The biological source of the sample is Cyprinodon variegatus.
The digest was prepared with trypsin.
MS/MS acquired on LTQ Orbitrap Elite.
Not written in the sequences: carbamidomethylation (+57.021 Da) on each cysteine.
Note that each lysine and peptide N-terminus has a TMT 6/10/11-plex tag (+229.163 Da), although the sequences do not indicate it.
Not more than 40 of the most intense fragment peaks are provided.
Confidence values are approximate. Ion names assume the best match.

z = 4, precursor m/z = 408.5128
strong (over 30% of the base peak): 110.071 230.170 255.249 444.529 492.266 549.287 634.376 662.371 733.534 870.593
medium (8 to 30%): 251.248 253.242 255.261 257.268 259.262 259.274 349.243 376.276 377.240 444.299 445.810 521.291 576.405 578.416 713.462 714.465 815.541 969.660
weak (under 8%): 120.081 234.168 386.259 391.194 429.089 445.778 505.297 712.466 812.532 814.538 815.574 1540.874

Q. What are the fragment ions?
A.
- y1 +K, 376.276
- y2 +K, 733.534
- y3 +H, 870.593
- y4 +V, 969.660
- b1 +F, 377.240
- b2 +N[+0.9840], 492.266
- b3 +G, 549.287
- b4 +L, 662.371
- a1, 349.243
- a3, 521.291
- a4, 634.376
- imm(H), 110.071
- imm(F), 120.081
- intact tag, 230.170

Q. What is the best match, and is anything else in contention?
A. FN[+0.9840]GLVHKK, firm, 99%

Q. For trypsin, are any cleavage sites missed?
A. 1, located after K7.

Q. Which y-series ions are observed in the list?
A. y1, y2, y3 and y4.

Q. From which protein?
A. Large ribosomal subunit protein eL28 (A0A3Q2DKE8), residues 40 to 47.